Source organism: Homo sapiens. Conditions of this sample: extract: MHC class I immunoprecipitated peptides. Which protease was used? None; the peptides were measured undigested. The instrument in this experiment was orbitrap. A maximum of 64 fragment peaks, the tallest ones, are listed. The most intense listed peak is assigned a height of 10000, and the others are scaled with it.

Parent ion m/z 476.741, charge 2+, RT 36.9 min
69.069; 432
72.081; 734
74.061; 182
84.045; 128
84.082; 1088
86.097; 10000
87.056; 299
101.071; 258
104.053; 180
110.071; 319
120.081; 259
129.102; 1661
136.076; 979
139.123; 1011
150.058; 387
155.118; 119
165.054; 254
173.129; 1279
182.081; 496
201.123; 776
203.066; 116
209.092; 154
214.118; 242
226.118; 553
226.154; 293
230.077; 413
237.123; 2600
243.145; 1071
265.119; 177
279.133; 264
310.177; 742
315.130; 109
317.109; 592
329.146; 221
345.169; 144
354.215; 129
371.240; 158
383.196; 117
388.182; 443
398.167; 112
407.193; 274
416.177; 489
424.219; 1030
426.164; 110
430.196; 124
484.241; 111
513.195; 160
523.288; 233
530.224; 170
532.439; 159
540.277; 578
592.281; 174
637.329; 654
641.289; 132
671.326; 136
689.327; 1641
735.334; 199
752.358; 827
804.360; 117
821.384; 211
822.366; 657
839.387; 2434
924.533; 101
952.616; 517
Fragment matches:
y1 +Y	182.081
y2 +K	310.177
y3 +N	424.219
y4 +V	523.288
y5 +N	637.329
y6 +D	752.358
y7 +S	839.387
b2 +IS	201.123
b4 +DN	430.196
y3-NH3	407.193
y6-NH3	735.334
y7-H2O	821.384
y7-NH3	822.366
a2	173.129
internal SD	203.066
internal NV	214.118
internal DN	230.077
internal NK	243.145
internal SDN	317.109
internal DNV	329.146
internal SDNV	416.177
immonium V	72.081
immonium K-NH3	84.082
immonium L/I	86.097
immonium N	87.056
immonium Y	136.076
Candidates:
* ISDNVNKY, 0.99
Modified residues: none
Chemical formula: C41H65N11O15
Monoisotopic mass: 951.4662 Da
Share of listed intensity explained: 64%
Bonds covered: 7 of 7
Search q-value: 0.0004
Protein's organism: Homo sapiens
Stretches of unproven order: none